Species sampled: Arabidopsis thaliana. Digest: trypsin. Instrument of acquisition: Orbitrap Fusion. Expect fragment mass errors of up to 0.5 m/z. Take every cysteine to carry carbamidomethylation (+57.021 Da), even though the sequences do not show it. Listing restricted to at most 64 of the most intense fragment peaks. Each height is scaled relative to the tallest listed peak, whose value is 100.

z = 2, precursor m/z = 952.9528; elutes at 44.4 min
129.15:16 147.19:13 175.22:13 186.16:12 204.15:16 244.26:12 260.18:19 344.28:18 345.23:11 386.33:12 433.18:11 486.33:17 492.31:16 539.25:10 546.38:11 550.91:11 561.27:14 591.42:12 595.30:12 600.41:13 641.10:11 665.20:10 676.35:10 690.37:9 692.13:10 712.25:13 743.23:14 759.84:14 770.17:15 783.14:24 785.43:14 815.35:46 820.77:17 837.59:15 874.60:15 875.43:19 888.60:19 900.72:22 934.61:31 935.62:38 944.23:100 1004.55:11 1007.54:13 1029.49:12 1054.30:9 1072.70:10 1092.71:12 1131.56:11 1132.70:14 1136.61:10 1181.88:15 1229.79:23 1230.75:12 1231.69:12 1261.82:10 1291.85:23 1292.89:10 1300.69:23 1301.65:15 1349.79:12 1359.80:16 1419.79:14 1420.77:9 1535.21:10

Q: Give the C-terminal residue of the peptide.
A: It is lysine (K).

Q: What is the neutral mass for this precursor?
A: In daltons, 1903.891, from (m/z − 1.00728) × 2.

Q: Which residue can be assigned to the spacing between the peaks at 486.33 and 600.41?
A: gap=114.08; residue=asparagine (N); residue mass=114.04

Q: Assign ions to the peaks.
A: y1 (147.19) | y2 (260.18) | y4 (486.33) | y5 (600.41) | y7 (785.43) | y9 (1092.71) | y11 (1300.69) | y15 2+ (888.60) | b4 (492.31) | b6 (676.35) | b12 (1419.79) | y1-H2O (129.15) | p-H2O 2+ (944.23) | y11 isotope (1301.65) | b12 isotope (1420.77)

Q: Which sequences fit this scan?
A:
- EYQALAHCFGQNPELK (very high)

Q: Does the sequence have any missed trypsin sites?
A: No, none.